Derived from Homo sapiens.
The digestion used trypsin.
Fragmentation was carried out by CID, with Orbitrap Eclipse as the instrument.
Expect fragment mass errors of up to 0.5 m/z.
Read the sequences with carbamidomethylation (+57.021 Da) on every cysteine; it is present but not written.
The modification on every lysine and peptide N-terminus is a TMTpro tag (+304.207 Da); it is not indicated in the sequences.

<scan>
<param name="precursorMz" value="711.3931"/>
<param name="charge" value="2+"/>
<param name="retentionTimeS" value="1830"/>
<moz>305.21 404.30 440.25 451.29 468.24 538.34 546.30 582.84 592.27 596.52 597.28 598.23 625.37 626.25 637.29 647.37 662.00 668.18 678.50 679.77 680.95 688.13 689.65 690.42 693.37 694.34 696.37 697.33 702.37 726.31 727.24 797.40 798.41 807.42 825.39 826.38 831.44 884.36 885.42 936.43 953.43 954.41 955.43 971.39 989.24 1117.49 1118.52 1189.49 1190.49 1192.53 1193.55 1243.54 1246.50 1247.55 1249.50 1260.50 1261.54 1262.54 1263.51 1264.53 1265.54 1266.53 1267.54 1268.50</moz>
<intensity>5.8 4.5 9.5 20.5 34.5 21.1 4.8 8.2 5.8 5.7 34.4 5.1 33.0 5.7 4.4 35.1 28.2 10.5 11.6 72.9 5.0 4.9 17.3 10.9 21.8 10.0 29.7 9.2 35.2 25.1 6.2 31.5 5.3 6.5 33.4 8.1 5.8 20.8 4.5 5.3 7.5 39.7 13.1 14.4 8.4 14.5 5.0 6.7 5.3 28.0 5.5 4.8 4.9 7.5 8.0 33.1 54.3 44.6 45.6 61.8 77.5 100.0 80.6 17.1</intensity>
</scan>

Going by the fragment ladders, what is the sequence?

A precursor at m/z 711.3931 with charge 2+ means a neutral mass of 1420.772 Da.

y series read C-terminus first; origin at water plus a proton (19.018):
y1 451.29: +432.27 = K(+304.21)
y2 538.34: +87.05 = S
y3 625.37: +87.03 = S
y4 696.37: +71.00 = A
y5 825.39: +129.02 = E
y6 954.41: +129.02 = E
From the last y ion up to MH+: 467.37 = Y with the terminal +304.21

b series from the N-terminal end, starting value H+ (1.007):
b1 468.24: +467.23 = Y with the terminal +304.21
b2 597.28: +129.04 = E
b3 726.31: +129.03 = E
b4 797.40: +71.09 = A
b5 884.36: +86.96 = S
b6 971.39: +87.03 = S
Remainder from the last b ion to MH+ minus water: 432.38 = K(+304.21)

Matched peptide: YEEASSK. Calculated mass: 1420.770 Da.

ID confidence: very strong, 99%
Fragment matches: 404.30 = y5-H2O 2+; 440.25 = a1; 451.29 = y1; 468.24 = b1; 538.34 = y2; 597.28 = b2; 598.23 = b2 iso1; 625.37 = y3; 626.25 = y3 iso1; 696.37 = y4; 697.33 = y4 iso1; 702.37 = precursor-H2O 2+; 726.31 = b3; 727.24 = b3 iso1; 797.40 = b4; 798.41 = b4 iso1; 807.42 = y5-H2O; 825.39 = y5; 826.38 = y5 iso1; 884.36 = b5; 885.42 = b5 iso1; 936.43 = y6-H2O; 953.43 = b6-H2O; 954.41 = y6; 955.43 = y6 iso1; 971.39 = b6